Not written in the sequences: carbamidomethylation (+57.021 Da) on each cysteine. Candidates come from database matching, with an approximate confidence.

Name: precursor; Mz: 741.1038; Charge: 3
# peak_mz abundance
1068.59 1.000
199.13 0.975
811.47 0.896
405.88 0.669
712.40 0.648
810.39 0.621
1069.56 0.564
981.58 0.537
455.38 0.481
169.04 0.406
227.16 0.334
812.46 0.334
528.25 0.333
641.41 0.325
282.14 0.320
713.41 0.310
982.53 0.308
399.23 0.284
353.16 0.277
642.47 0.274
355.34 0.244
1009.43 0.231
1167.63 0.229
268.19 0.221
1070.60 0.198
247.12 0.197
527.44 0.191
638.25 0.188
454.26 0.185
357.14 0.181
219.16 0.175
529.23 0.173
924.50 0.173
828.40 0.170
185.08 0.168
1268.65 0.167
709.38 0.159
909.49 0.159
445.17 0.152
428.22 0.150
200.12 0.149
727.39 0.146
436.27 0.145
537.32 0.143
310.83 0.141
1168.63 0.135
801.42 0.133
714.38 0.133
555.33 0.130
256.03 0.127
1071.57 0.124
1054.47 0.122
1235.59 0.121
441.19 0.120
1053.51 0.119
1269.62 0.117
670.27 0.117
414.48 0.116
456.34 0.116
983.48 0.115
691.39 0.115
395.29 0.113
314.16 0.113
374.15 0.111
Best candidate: IIPAIATTTATVSGLVALEMIK(+8)
Est. probability: 0.99
Modified residues: a heavy SILAC label on K22; Formula: C94[13C]6H177N21[15N]2O30S; Monoisotopic mass: 2220.2894 Da; Precursor error: +0.1 ppm; From protein: Ubiquitin-like modifier-activating enzyme 6 (UBA6, A0AVT1); Protein positions: 890-911; Taxon: Homo sapiens; Precursor neutral mass: 2220.290 Da; Order taken from the database: P3-A4, I5-T9, I21-K22
Explained peaks: 1068.59 y10, 199.13 a2, 811.47 y7, 712.40 y6, 1069.56 y10 13C, 981.58 y9, 227.16 b2, 812.46 y7 13C, 528.25 y4, 641.41 y5, 713.41 y6 13C, 982.53 y9 13C, 399.23 y3, 1167.63 y11, 268.19 y2, 924.50 y8, 1268.65 y12, 1168.63 y11 13C, 1054.47 y21++ or b11, 1269.62 y12 13C, 670.27 y13++, 395.29 b4

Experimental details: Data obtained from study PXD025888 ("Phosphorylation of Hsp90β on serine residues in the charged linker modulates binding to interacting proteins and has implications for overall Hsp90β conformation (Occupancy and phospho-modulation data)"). Sample species: Homo sapiens. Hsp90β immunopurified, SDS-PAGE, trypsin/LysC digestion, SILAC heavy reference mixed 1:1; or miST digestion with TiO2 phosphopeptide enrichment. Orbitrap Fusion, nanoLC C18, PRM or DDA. Note that the instrument was Orbitrap Fusion. MS2 resolution: low (0.5 m/z tolerance).